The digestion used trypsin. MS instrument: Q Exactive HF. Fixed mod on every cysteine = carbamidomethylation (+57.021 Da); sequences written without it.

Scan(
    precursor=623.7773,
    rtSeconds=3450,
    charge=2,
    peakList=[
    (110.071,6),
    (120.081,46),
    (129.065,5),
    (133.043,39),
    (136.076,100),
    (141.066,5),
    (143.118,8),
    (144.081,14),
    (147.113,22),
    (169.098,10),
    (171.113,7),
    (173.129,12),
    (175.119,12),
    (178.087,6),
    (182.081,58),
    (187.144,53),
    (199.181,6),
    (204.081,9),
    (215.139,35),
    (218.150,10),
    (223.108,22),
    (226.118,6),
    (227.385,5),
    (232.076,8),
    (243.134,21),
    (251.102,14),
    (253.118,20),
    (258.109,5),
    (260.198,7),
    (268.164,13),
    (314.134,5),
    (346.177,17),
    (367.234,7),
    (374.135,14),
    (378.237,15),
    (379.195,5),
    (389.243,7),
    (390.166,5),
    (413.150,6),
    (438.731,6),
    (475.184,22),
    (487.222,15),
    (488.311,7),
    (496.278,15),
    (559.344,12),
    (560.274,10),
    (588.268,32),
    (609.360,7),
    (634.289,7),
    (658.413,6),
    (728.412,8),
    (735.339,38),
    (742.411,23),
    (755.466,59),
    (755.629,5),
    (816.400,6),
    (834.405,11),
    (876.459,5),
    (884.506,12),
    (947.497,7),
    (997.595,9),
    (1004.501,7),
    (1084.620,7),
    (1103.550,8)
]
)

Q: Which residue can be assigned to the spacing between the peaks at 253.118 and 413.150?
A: The difference is 160.032, which corresponds to cysteine (C) with carbamidomethylation, residue mass 160.031.

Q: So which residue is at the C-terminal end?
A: Tyrosine, written Y.

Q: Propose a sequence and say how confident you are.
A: TPM[Oxidation]EIFVCAY [good, 95%]

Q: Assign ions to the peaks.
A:
120.08: F immonium
133.04: C(cam) immonium
136.08: Y immonium
171.11: a2
182.08: y1
253.12: y2
374.14: internal PM[Oxidation]E
390.17: internal M[Oxidation]EI
413.15: y3
475.18: b4
487.22: internal PM[Oxidation]EI
560.27: a5
588.27: b5
634.29: internal PM[Oxidation]EIF
735.34: b6
816.40: b7-H2O
834.41: b7

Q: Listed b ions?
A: b4, b5, b6 and b7.

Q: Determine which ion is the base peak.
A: Peak m/z 136.076 -> Y immonium: the immonium ion of tyrosine.

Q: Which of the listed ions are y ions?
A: y1, y2 and y3.

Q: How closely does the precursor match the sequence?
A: The m/z should be 623.7778 in theory, so the error is -0.8 ppm.